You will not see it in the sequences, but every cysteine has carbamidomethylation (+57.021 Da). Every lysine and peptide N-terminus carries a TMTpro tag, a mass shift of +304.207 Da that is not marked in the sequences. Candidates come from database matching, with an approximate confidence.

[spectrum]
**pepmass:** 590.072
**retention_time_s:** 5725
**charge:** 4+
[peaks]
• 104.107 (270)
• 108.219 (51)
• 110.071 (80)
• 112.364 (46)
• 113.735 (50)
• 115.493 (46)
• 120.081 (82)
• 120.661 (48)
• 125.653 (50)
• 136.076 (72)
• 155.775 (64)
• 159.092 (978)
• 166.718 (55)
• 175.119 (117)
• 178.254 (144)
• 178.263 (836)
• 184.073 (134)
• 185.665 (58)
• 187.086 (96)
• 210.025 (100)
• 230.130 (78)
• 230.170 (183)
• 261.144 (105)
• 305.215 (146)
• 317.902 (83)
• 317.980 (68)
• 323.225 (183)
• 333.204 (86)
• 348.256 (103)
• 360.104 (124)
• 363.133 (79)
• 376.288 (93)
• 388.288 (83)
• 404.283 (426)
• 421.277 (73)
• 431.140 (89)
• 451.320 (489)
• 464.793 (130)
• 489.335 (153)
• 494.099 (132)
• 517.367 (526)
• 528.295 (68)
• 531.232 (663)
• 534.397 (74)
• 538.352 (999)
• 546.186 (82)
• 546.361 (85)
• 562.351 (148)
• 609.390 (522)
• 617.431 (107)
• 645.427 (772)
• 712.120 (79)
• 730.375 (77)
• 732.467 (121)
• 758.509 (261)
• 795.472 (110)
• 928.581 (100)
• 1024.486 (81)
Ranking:
#1 VLQLTSWDEDAWASK [99%]
Modified residues: only the fixed ones
Molecular formula: C95[13C]14H167N21[15N]4O32
Intensity explained: 52%
Bond coverage: 8 of 14
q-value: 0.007
Protein match: Vinculin (Vcl, Q64727)
Measured neutral mass: 2356.259 Da
Annotation: 538.35 (y2), 159.09 (imm(W)), 645.43 (b3), 517.37 (b2), 609.39 (y3), 451.32 (y1), 404.28 (b1), 758.51 (b4), 305.22 (tag ion), 360.10 (internal-DED), 795.47 (y4), 617.43 (a3), 928.58 (b6-H2O), 376.29 (a1), 431.14 (internal-DEDA), 546.19 (internal-WDED)

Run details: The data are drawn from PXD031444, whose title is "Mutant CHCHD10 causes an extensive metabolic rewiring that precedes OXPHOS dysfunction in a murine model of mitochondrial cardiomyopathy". The specimen is from Mus musculus. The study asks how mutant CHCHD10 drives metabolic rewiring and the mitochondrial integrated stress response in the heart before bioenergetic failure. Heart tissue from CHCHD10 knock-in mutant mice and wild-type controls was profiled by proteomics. Heart tissue was minced, homogenized and lysed in 9 M urea, 50 mM Tris pH 8 with phosphatase and protease inhibitors. LC-MS/MS was run on an Orbitrap Fusion Lumos. Conditions of this sample: material: heart. Protease used: trypsin. Instrument and fragmentation method: Orbitrap Fusion Lumos, HCD.